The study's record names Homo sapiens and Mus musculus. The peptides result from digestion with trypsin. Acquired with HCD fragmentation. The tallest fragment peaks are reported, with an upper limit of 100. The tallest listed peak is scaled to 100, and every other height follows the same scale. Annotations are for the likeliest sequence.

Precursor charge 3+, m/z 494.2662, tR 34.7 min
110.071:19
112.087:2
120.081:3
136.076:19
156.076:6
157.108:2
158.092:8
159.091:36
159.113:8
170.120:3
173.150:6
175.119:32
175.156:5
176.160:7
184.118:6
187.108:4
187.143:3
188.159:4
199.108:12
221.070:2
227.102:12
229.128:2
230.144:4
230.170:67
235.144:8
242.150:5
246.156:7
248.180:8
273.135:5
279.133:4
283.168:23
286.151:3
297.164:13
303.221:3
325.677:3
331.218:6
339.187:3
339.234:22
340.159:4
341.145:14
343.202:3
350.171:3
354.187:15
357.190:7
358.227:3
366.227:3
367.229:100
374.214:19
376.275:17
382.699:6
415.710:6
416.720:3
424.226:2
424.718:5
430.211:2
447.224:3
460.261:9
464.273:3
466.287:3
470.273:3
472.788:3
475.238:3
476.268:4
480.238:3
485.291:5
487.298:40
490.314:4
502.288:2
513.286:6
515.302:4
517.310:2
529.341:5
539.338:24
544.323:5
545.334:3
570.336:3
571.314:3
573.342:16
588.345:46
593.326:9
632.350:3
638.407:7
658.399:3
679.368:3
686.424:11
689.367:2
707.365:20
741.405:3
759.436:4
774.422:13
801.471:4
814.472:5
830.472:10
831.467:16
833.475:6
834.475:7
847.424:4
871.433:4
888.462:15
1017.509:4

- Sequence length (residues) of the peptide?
  10 residues long.

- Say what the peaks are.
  [(175.12, "y1 +R"), (246.16, "y2 +A"), (374.21, "y3 +Q"), (487.30, "y4 +L"), (588.35, "y5 +T"), (774.42, "y6 +W"), (888.46, "y7 +N"), (1017.51, "y8 +E"), (367.23, "b1 +[+229.1629]-H"), (184.12, "b1++"), (593.33, "b3 +PE"), (297.16, "b3++"), (707.37, "b4 +N"), (354.19, "b4++"), (447.22, "b5++ +W"), (157.11, "y1-H2O"), (158.09, "y1-NH3"), (229.13, "y2-NH3"), (357.19, "y3-NH3"), (470.27, "y4-NH3"), (570.34, "y5-H2O"), (571.31, "y5-NH3"), (871.43, "y7-NH3"), (339.23, "a1"), (679.37, "a4"), (199.11, "int PE-CO"), (227.10, "int PE"), (242.15, "int LQ"), (341.15, "int PEN"), (110.07, "Imm-H"), (112.09, "Imm-R-NH3"), (159.09, "Imm-W"), (230.17, "cleaved tag")]

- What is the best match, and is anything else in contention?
    [+229.1629]-HPENWTLQAR (prob. 99%)